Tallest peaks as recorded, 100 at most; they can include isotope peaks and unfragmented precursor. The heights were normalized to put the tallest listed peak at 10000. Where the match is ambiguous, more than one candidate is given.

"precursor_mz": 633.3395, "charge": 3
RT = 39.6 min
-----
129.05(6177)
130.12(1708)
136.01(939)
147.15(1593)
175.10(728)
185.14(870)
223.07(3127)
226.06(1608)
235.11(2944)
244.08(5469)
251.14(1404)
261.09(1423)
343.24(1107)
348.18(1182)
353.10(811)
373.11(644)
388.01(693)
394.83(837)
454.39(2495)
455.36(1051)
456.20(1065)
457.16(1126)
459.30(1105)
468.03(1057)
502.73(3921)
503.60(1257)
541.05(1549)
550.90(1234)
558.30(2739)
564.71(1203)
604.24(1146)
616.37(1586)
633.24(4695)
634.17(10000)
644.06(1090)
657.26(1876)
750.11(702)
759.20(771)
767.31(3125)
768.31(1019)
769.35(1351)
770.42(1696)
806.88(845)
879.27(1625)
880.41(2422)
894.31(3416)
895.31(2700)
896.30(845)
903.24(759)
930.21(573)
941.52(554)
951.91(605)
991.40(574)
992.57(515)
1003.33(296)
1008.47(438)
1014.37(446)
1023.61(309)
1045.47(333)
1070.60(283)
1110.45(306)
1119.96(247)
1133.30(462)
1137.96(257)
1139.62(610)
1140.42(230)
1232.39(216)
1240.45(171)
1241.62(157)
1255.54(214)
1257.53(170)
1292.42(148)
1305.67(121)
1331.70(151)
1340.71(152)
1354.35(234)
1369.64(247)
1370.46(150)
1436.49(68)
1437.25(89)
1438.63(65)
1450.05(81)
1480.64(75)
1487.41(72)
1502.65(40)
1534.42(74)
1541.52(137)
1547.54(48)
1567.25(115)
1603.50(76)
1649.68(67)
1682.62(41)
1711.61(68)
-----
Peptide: SYLGTKEDPHIVPSINK 99%
Mods: none
Formula: C85H136N22O27
Precursor error: +1.1 ppm
Intensity explained: 37%
Backbone bonds with an ion: 8 of 16
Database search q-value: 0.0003
Source protein: Cytochrome c oxidase subunit 5B, mitochondrial (cox5b.2.L, Q6INN4)
Peak identities: 129.05 is y1-H2O; 136.01 is Y immonium; 147.15 is y1; 223.07 is a2; 244.08 is y2-NH3; 251.14 is b2; 261.09 is y2; 454.39 is y8++; 502.73 is y9++; 558.30 is y5; 564.71 is b10++; 657.26 is y6; 770.42 is y7; 894.31 is b8; 991.40 is b9; 1110.45 is b10-H2O; 1340.71 is b12

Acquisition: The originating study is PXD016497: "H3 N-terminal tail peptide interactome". The origin of the sample is Xenopus laevis. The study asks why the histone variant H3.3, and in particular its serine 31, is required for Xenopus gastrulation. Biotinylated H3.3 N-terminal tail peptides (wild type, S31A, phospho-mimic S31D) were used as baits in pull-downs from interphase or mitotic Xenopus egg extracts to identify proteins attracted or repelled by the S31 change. The sample: material: egg extract; extract: biotinylated H3.3 N-terminal tail peptide pull-down, streptavidin beads. The enzyme used for digestion was trypsin. Precursors were fragmented using HCD; instrument: Orbitrap Fusion. Fragment tolerance: 0.5 m/z.